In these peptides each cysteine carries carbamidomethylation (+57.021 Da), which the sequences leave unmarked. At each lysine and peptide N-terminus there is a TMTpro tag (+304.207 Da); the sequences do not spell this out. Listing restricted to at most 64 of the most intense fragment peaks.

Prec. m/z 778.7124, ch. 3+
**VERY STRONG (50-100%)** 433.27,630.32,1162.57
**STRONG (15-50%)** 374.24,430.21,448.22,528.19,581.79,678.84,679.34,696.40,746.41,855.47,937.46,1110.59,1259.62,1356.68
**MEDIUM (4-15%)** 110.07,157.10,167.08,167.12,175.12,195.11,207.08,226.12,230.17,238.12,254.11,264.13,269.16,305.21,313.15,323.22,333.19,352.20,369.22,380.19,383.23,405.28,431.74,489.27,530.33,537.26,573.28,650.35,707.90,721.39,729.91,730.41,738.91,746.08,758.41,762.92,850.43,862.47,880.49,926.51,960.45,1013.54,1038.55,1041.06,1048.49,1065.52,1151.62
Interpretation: QPPS(ph)PSPPPQSEALSSTSR (confidence 0.90); alternatively QPPSPS(ph)PPPQSEALSSTSR (confidence 0.10)
Modifications: phosphorylation on S4
Theoretical neutral mass: 2333.1225 Da
Error: -3.1 ppm
Cleavages seen: 12 of 18
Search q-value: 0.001
Explained peaks (first sequence):
y1+	175.12
y5+	537.26
y6+	650.35
y7+	721.39
y8+	850.43
y9+	937.46
y10+	1065.52
y11+	1162.57
y11++	581.79
y12+	1259.62
y12++	630.32
y13+	1356.68
y13++	678.84
b1+	433.27
b2+	530.33
y10-NH3+	1048.49
y11-NH3++	573.28
b4-H3PO4+	696.40
b6-H3PO4+	880.49
b6-H2O+	960.45
a1+	405.28
int PP-CO	167.12
int PP	195.11
int PQ	226.12
int PQS	313.15
intact tag	305.21
y13++ isotope	679.34

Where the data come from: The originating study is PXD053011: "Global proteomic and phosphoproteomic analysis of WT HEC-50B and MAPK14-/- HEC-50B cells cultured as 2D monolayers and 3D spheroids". Sample source (organism): Homo sapiens. Proteins were cut into peptides with trypsin. Instrument and fragmentation method: Orbitrap Exploris 480, HCD.